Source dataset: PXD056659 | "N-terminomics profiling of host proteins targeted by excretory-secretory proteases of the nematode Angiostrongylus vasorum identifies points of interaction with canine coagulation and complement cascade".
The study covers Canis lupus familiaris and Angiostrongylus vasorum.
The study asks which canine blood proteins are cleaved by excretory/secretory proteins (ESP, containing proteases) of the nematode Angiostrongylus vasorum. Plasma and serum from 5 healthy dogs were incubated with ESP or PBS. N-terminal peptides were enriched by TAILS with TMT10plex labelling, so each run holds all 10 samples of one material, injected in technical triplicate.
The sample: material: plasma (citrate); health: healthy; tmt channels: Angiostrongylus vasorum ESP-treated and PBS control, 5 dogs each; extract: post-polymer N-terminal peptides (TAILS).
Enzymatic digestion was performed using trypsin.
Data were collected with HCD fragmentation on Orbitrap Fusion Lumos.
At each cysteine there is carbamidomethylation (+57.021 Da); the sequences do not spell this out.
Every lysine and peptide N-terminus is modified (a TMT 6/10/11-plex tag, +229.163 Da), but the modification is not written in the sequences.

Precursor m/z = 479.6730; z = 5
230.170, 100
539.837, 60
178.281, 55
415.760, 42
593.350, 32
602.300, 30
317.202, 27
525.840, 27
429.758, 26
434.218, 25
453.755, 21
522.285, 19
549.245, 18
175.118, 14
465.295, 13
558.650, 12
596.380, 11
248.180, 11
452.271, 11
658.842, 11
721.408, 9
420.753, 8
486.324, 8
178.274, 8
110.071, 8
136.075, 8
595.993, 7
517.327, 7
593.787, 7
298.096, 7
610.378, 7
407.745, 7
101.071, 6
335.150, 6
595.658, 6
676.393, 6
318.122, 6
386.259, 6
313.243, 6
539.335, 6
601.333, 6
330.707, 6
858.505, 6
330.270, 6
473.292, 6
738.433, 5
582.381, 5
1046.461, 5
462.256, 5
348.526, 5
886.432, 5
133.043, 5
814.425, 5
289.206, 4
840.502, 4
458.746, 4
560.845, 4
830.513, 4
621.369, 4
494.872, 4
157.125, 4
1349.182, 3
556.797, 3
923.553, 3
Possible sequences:
1. SYLQKICHKDVCR 99%
Molecular formula: C96[13C]12H179N26[15N]3O27S2 | Theoretical neutral mass: 2393.3280 Da | Mass error: +0.2 ppm | Matched intensity: 61% | Bond coverage: 11 of 12 | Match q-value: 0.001 | From protein: Complement C3 (LOC484960, A0A8C0P4C6) | Precursor neutral mass: 2393.329 Da | Order not shown by the fragments: Y2-L3
Peak annotations: 230.17 is whole tag, 539.84 is b5^2, 593.35 is b3, 602.30 is y7^2, 317.20 is b1, 434.22 is y3, 453.76 is y5^2, 522.29 is y6^2, 549.25 is y4, 175.12 is y1, 558.65 is y9^3, 596.38 is b6^2, 452.27 is a2, 658.84 is y8^2, 721.41 is b4, 486.32 is int(QK), 110.07 is imm. H, 136.08 is imm. Y, 593.79 is y7-NH3^2, 298.10 is int(CH), 101.07 is imm. Q, 335.15 is y2, 676.39 is b7^2, 318.12 is y2-NH3, 601.33 is y10^3, 473.29 is int(KD), 462.26 is b2-H2O, 348.53 is y6^3, 133.04 is imm. C(cam), 289.21 is a1, 923.55 is b9^2